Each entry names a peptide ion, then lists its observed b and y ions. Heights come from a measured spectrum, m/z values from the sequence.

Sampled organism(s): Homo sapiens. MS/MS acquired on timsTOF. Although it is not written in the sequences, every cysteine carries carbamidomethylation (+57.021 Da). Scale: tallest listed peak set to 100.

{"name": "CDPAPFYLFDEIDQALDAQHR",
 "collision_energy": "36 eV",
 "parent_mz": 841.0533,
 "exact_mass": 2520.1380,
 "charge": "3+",
 "masses": [276.06, 373.12, 440.24, 444.15, 511.27, 626.30, 648.32, 688.28, 739.38, 810.42, 835.91, 851.34, 938.48, 964.42, 990.98, 1039.50, 1053.51, 1075.02, 1111.49, 1123.55, 1166.59, 1181.06, 1295.63, 1410.66],
 "heights": [32, 28, 26, 100, 26, 51, 47, 36, 14, 39, 50, 17, 28, 18, 35, 61, 26, 46, 30, 17, 19, 46, 17, 33],
 "ann": ["b2", "b3", "y3", "b4", "y4", "y5", "y11++", "b6", "y6", "y7", "y14++", "b7", "y8", "b8", "y16++", "y17++", "y9", "y18++", "b9", "y19++", "y10", "y20++", "y11", "y12"]}

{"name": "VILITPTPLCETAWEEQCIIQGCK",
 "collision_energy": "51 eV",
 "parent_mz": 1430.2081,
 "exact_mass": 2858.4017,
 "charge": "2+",
 "masses": [326.24, 364.16, 439.33, 492.22, 540.38, 605.31, 738.48, 1108.64, 1264.57],
 "heights": [100, 54, 60, 63, 47, 85, 78, 23, 41],
 "ann": ["b3", "y3", "b4", "y4", "b5", "y5", "b7", "b10", "y10"]}

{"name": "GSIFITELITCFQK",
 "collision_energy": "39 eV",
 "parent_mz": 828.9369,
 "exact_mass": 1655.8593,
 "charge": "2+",
 "masses": [258.14, 275.17, 405.21, 422.24, 518.30, 582.27, 619.34, 683.32, 748.39, 796.40, 861.47, 909.49, 974.56, 1038.53, 1075.60, 1139.58, 1252.66, 1382.70, 1399.73, 1510.76],
 "heights": [87, 17, 100, 56, 65, 36, 24, 84, 44, 52, 47, 56, 56, 53, 36, 46, 56, 45, 27, 33],
 "ann": ["b3", "y2", "b4", "y3", "b5", "y4", "b6", "y5", "b7", "y6", "b8", "y7", "b9", "y8", "b10", "y9", "y10", "b12", "y11", "b13"]}

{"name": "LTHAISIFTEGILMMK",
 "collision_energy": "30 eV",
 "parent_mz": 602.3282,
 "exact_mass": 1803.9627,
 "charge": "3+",
 "masses": [409.19, 411.22, 423.24, 522.28, 536.32, 623.35, 635.36, 692.38, 727.39, 736.44, 821.43, 883.50, 922.47, 984.55],
 "heights": [81, 84, 88, 87, 46, 58, 31, 29, 50, 100, 57, 22, 37, 94],
 "ann": ["y3", "y7++", "b4", "y4", "b5", "b6", "y5", "y6", "y13++", "b7", "y7", "b8", "y8", "b9"]}

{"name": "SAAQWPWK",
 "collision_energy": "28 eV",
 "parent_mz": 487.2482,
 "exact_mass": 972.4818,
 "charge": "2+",
 "masses": [358.17, 430.24, 544.25, 616.32, 641.30, 744.38, 815.42],
 "heights": [25, 81, 57, 60, 69, 44, 100],
 "ann": ["b4", "y3", "b5", "y4", "b6", "y5", "y6"]}

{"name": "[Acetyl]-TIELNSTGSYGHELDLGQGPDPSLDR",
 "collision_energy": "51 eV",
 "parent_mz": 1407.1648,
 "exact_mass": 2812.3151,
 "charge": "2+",
 "masses": [290.15, 801.40, 945.45, 1382.69, 1431.64],
 "heights": [58, 100, 32, 45, 70],
 "ann": ["y2", "b7", "b9", "y13", "b13"]}

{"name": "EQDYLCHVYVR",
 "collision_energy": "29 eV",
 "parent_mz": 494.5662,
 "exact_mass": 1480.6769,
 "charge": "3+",
 "masses": [274.19, 337.19, 417.21, 437.25, 473.75, 536.32, 555.28, 612.80, 673.38, 809.31, 833.41, 946.37, 946.49, 1224.58],
 "heights": [16, 24, 100, 45, 31, 76, 27, 46, 72, 16, 49, 8, 24, 17],
 "ann": ["y2", "y5++", "y6++", "y3", "y7++", "y4", "y8++", "y9++", "y5", "b6", "y6", "b7", "y7", "y9"]}

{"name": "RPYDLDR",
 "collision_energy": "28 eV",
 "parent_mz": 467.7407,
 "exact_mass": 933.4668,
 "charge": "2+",
 "masses": [254.16, 290.15, 403.23, 417.22, 518.26, 532.25, 645.34, 681.32, 760.36, 778.37],
 "heights": [19, 18, 48, 12, 55, 84, 39, 55, 100, 97],
 "ann": ["b2", "y2", "y3", "b3", "y4", "b4", "b5", "y5", "b6", "y6"]}

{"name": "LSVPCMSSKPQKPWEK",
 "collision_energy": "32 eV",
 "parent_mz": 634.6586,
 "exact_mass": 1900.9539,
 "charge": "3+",
 "masses": [276.16, 300.19, 456.75, 520.80, 559.29, 564.31, 607.83, 673.35, 687.38, 753.37, 775.35, 801.89, 851.43, 894.94, 912.49, 1040.59, 1214.65, 1345.69],
 "heights": [17, 16, 16, 29, 17, 21, 15, 32, 25, 16, 12, 100, 29, 28, 30, 13, 13, 14],
 "ann": ["y2", "b3", "y7++", "y8++", "y4", "y9++", "y10++", "y11++", "y5", "y12++", "b7", "y13++", "y14++", "y15++", "y7", "y8", "y10", "y11"]}

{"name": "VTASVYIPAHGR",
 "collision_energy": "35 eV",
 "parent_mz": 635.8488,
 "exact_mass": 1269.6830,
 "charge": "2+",
 "masses": [359.19, 369.20, 458.26, 537.29, 621.32, 650.37, 813.44, 912.51, 999.54, 1070.57, 1171.62],
 "heights": [56, 74, 100, 49, 58, 35, 60, 94, 47, 65, 45],
 "ann": ["b4", "y3", "b5", "y5", "b6", "y6", "y7", "y8", "y9", "y10", "y11"]}

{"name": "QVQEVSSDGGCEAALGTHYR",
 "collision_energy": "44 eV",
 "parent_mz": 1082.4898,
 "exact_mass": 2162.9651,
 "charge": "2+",
 "masses": [475.24, 485.24, 576.29, 584.30, 633.31, 671.34, 817.43, 873.39, 930.42, 1177.54, 1347.55, 1493.64, 1689.74],
 "heights": [37, 22, 16, 17, 47, 100, 19, 21, 19, 25, 38, 24, 16],
 "ann": ["y3", "b4", "y4", "b5", "y5", "b6", "y7", "b8", "b9", "y10", "b13", "y14", "b17"]}